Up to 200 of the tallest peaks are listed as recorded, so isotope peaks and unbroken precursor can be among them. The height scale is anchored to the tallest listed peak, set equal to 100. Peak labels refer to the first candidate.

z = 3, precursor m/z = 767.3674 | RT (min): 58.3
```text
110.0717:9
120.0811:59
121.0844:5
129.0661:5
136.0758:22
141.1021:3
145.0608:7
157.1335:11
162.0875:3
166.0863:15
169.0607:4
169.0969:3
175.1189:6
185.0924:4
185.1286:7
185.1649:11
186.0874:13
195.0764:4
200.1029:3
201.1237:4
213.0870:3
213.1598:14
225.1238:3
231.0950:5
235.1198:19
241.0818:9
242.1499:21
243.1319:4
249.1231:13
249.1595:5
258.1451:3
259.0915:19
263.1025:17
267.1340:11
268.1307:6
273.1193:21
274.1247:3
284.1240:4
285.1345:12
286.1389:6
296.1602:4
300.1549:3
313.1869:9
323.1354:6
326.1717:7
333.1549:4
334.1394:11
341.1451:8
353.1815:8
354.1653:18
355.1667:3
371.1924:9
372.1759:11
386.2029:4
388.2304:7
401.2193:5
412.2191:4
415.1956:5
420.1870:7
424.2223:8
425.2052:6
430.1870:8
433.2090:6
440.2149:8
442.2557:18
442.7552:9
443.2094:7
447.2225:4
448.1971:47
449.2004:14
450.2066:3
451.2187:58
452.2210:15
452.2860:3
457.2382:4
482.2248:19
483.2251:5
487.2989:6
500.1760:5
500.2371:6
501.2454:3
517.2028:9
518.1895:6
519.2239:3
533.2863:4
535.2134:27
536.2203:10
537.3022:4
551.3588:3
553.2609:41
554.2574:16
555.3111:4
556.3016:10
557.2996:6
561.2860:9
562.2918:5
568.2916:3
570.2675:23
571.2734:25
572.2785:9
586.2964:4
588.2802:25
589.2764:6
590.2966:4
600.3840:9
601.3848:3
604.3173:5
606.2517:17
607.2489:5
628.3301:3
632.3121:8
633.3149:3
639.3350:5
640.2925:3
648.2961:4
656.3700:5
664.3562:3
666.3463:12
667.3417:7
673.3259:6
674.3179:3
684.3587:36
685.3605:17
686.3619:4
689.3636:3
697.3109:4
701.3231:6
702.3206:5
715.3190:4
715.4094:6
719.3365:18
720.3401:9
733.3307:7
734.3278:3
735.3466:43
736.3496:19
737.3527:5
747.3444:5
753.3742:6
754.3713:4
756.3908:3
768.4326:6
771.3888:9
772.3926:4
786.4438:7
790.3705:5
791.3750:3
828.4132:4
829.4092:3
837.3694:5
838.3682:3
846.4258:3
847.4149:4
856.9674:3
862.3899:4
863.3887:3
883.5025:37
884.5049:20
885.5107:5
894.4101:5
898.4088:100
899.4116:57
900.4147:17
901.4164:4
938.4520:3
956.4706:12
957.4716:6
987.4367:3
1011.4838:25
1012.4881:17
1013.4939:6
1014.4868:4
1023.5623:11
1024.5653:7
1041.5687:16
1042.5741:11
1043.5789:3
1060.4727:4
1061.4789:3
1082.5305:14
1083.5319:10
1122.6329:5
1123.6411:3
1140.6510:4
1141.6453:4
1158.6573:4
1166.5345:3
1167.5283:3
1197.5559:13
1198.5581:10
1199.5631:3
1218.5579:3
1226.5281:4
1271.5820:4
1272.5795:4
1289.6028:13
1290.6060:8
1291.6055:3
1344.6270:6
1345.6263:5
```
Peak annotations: {"166.0863": "y1", "267.1340": "y2", "354.1653": "y3", "451.2187": "y4", "588.2802": "y5", "735.3466": "y6", "898.4088": "y7", "1011.4838": "y8", "1082.5305": "y9", "1197.5559": "y10", "1344.6270": "y11", "259.0915": "b2", "372.1759": "b3", "500.2371": "b4", "571.2734": "b5", "684.3587": "b6", "771.3888": "b7", "828.4132": "b8", "956.4706": "b9", "1218.5579": "b11", "1289.6028": "b12", "249.1231": "y2-H2O", "433.2090": "y4-H2O", "570.2675": "y5-H2O", "241.0818": "b2-H2O", "482.2248": "b4-H2O", "553.2609": "b5-H2O", "666.3463": "b6-H2O", "753.3742": "b7-H2O", "938.4520": "b9-H2O", "1271.5820": "b12-H2O", "231.0950": "a2", "145.0608": "internal SG", "157.1335": "internal AL-CO", "185.0924": "internal PS", "185.1286": "internal AL", "186.0874": "internal GQ", "200.1029": "internal QA", "201.1237": "internal LS", "225.1238": "internal EL-H2O", "235.1198": "internal HP", "242.1499": "internal LQ", "243.1319": "internal EL", "258.1451": "internal LSG", "263.1025": "internal FD", "268.1307": "internal PST-H2O", "273.1193": "internal SGQ", "285.1345": "internal FH", "286.1389": "internal PST", "300.1549": "internal DAI", "313.1869": "internal LQA", "333.1549": "internal GQF", "334.1394": "internal FDA", "353.1815": "internal ELQ-H2O", "371.1924": "internal ELQ", "386.2029": "internal LSGQ", "420.1870": "internal SGQF", "424.2223": "internal IYF", "447.2225": "internal FDAI", "448.1971": "internal YFH", "561.2860": "internal IYFH", "110.0717": "H immonium", "120.0811": "F immonium", "136.0758": "Y immonium", "121.0844": "F immonium iso1", "274.1247": "internal SGQ iso1", "355.1667": "y3 iso1", "449.2004": "internal YFH iso1", "450.2066": "internal YFH iso2", "452.2210": "y4 iso1", "483.2251": "b4-H2O iso1", "501.2454": "b4 iso1", "562.2918": "internal IYFH iso1", "572.2785": "b5 iso1", "685.3605": "b6 iso1", "686.3619": "b6 iso2", "736.3496": "y6 iso1", "737.3527": "y6 iso2", "754.3713": "b7-H2O iso1", "772.3926": "b7 iso1", "829.4092": "b8 iso1", "899.4116": "y7 iso1", "900.4147": "y7 iso2", "901.4164": "y7 iso3", "957.4716": "b9 iso1", "1012.4881": "y8 iso1", "1013.4939": "y8 iso2", "1083.5319": "y9 iso1", "1198.5581": "y10 iso1", "1199.5631": "y10 iso2", "1272.5795": "b12-H2O iso1", "1290.6060": "b12 iso1", "1291.6055": "b12 iso2", "1345.6263": "y11 iso1"}
Sequence: EELQALSGQFDAIYFHPSTF
Match probability: 99%
Theoretical neutral mass: 2299.0797 Da
Precursor error: +0.3 ppm
Share of listed intensity explained: 65%
Bonds covered: 18 of 19
From protein: Polyamine deacetylase HDAC10 (HDAC10, Q969S8)
Location: 81-100
Protein's organism: Homo sapiens

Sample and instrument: The sample originates from Homo sapiens. The fragments were produced by HCD.